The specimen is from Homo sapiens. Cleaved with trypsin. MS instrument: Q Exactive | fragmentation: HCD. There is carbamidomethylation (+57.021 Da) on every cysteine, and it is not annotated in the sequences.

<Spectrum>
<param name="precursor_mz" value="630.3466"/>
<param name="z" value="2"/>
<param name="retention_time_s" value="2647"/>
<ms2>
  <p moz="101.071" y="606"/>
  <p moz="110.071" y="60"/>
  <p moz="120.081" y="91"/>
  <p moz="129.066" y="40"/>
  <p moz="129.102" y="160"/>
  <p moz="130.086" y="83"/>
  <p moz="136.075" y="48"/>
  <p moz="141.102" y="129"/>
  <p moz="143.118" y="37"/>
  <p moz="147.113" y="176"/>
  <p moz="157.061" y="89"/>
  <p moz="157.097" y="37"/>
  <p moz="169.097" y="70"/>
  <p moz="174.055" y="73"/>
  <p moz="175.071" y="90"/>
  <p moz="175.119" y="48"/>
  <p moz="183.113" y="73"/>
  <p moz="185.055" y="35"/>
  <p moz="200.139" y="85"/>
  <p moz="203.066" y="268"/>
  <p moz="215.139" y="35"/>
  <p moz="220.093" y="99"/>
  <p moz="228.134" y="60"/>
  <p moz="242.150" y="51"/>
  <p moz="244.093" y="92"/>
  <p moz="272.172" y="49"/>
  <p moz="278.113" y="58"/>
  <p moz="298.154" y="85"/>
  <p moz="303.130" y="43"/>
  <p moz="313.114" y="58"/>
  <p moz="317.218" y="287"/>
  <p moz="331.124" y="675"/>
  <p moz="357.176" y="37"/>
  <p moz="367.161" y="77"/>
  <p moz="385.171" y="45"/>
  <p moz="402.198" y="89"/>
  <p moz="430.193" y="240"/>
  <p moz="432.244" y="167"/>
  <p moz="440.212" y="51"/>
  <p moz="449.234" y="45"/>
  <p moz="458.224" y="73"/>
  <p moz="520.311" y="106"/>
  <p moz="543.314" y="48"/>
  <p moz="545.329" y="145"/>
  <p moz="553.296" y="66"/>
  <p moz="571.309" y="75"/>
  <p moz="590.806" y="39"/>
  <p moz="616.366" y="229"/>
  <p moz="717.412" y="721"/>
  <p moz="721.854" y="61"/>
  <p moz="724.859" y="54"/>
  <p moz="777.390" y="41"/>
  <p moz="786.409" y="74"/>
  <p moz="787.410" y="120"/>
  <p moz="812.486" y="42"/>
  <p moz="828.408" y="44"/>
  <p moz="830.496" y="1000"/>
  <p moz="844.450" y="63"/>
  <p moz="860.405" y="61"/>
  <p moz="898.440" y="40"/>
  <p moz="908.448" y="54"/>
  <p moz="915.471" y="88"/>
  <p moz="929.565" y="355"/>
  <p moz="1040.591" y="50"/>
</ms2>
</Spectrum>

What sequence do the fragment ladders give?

For precursor m/z 630.3466 and charge 2+: neutral mass 1258.679 Da.

y series, read from the C-terminus, beginning at water plus a proton (19.018):
y1 147.113: +128.095 = K
y3 317.218: +170.105 = a gap consistent with A + V, or G + L/I
y4 432.244: +115.026 = a mass that would fit D
y5 545.329: +113.085 = L/I
y6 616.366: +71.037 = A
y7 717.412: +101.046 = T
y8 830.496: +113.084 = L/I
y9 929.565: +99.069 = V
Final y -> MH+: 330.12 = an unresolved gap

Reading the b ions from the N-terminus, with a proton (1.007) as the start:
b2 203.066: +202.059 = a gap consistent with A + M, or D + S
b3 331.124: +128.058 = Q
b4 430.193: +99.069 = V

Result: <gap 202.059>QVLTAL<gap 115.026><gap 170.105>K, incomplete where a mass is shown. Leu and Ile weigh the same, so both are written L.

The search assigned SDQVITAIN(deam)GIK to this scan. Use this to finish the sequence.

202.059 = SD (calculated 202.059)
115.026 = N(deam) (calculated 115.027)
170.105 = GI (calculated 170.106)
Whole peptide: calculated 1258.677 Da, measured 1258.679.

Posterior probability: 99%
Labelled peaks: 101.071 is imm Q, 129.102 is y1-18, 130.086 is y1-17, 147.113 is y1, 175.071 is a2, 185.055 is b2-18, 200.139 is QV-28 internal, 203.066 is b2, 215.139 is IT internal, 228.134 is QV internal, 244.093 is DQ internal, 303.130 is a3, 313.114 is b3-18, 317.218 is y3, 331.124 is b3, 357.176 is AIN(deam)G internal, 402.198 is a4, 430.193 is b4, 432.244 is y4, 520.311 is y10-18(2+), 545.329 is y5, 616.366 is y6, 717.412 is y7, 812.486 is y8-18, 830.496 is y8, 929.565 is y9, 1040.591 is y10-17